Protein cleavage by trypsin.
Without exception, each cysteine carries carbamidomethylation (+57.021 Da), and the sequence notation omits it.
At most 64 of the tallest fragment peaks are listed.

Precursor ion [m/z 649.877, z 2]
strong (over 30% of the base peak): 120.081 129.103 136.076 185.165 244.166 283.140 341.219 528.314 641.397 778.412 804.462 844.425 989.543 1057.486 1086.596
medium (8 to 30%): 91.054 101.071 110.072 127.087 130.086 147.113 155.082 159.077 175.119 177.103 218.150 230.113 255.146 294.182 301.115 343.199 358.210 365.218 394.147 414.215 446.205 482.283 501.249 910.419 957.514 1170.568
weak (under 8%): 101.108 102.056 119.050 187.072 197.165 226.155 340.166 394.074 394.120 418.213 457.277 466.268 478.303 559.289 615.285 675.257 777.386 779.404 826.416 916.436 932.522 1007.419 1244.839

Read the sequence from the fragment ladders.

The precursor ion at m/z 649.877 carries charge 2+, so its neutral mass is 1297.739 Da.

y-ion series, C-terminus onward, starting at 19.018 (water plus a proton):
y1 147.113: +128.095 = K
y2 244.166: +97.053 = P
y3 358.210: +114.044 = N
y4 457.277: +99.067 = V
y5 528.314: +71.037 = A
y6 641.397: +113.083 = L/I
y7 804.462: +163.065 = Y
y8 932.522: +128.060 = Q
y9 989.543: +57.021 = G
y10 1086.596: +97.053 = P
End of the y ladder to MH+: 212.15 = maybe L/I + V; order not shown

The steps fix [212.15]PGQYLAVNPK, where a mass stands for residues that they leave open. L stands for leucine or isoleucine, which have the same mass.

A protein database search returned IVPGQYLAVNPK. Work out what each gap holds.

The gap of 212.15 is IV, calculated 212.152.
Peptide mass: 1297.739 Da (calculated).

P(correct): 99%
Labelled peaks:
129.103,y1-H2O
136.076,imm(Y)
989.543,y9
244.166,y2
283.140,internal PGQ
804.462,y7
641.397,y6
528.314,y5
185.165,a2
1086.596,y10
147.113,y1
130.086,y1-NH3
101.071,imm(Q)
358.210,y3
446.205,internal PGQY
559.289,internal PGQYL
226.155,y2-H2O
101.108,imm(K)
932.522,y8
457.277,y4
Likely also present: LYHSNYNDYGENLAFK [z=3] - y2 294.182, y3 365.218, b3 414.215, y4 478.303, b4 501.249, b5 615.285, y7 778.412, b8 1007.419